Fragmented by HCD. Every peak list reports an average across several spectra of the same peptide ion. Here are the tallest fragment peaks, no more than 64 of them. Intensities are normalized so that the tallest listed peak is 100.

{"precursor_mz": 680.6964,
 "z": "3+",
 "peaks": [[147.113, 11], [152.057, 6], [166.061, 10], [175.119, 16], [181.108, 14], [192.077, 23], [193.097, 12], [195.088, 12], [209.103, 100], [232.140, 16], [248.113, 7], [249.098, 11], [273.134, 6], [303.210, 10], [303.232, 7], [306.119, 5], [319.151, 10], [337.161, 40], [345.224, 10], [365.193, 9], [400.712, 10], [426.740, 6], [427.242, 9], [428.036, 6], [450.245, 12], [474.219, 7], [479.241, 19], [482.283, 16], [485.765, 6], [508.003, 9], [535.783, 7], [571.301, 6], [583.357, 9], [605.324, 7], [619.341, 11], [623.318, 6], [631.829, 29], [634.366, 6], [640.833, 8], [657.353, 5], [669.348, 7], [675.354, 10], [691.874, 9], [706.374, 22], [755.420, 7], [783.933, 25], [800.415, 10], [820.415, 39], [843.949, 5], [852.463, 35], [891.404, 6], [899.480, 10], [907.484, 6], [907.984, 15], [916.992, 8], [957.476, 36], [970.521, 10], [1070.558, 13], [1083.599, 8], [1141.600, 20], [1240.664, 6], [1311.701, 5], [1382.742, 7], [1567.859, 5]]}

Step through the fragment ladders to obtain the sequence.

The precursor has m/z 680.6964 and charge 3+, which gives a neutral mass of 2039.067 Da.

The y ions, taken from the C-terminus, build up from water plus a proton (19.018):
y1 175.119: +156.101 = R
y2 232.140: +57.021 = G
y3 345.224: +113.084 = L/I
y4 482.283: +137.059 = H
y5 619.341: +137.058 = H
y6 706.374: +87.033 = S
y7 820.415: +114.041 = N
y8 957.476: +137.061 = H
y9 1070.558: +113.082 = L/I
y10 1141.600: +71.042 = A
y11 1240.664: +99.064 = V
y12 1311.701: +71.037 = A
y13 1382.742: +71.041 = A
The gap from the last y ion to the whole peptide (MH+) is 657.33, which corresponds to a gap that this step does not resolve

Series: b; read from: N-terminus; start: a proton (1.007):
b2 209.103: +208.096 = maybe A + H; order not shown
b3 337.161: +128.058 = Q
b4 474.219: +137.058 = H
b(n) 800.415: +326.196 = a gap that this step does not resolve
b(n) 899.480: +99.065 = V
b(n) 970.521: +71.041 = A
b(n) 1083.599: +113.078 = L/I

The complement of y 1382.742 lies 184.12 from b 474.219: maybe A + L/I; order not shown

What the steps support is <208.096>QH<184.12>AAVALHNSHHLGR; they leave the rest open. L = Leu or Ile.

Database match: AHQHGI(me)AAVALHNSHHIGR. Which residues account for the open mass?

208.096: AH, 208.096 by calculation
184.12: GI(me), 184.121 by calculation
The peptide's calculated mass is 2039.067 Da.

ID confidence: 99%
Fragment matches:
175.119 → y1
181.108 → a2
195.088 → HG internal
209.103 → b2
232.140 → y2
319.151 → b3-H2O
337.161 → b3
345.224 → y3
365.193 → b7^2+
400.712 → b8^2+
450.245 → b9^2+
474.219 → b4
479.241 → y8^2+
482.283 → y4
485.765 → b10^2+
535.783 → y9^2+
571.301 → y10^2+
619.341 → y5
691.874 → y13^2+
706.374 → y6
755.420 → y14^2+
783.933 → y15^2+
800.415 → b8
820.415 → y7
843.949 → y16-NH3^2+
852.463 → y16^2+
899.480 → b9
907.484 → y17-H2O^2+
907.984 → y17-NH3^2+
957.476 → y8
970.521 → b10
1070.558 → y9
1083.599 → b11
1141.600 → y10
1240.664 → y11
1311.701 → y12
1382.742 → y13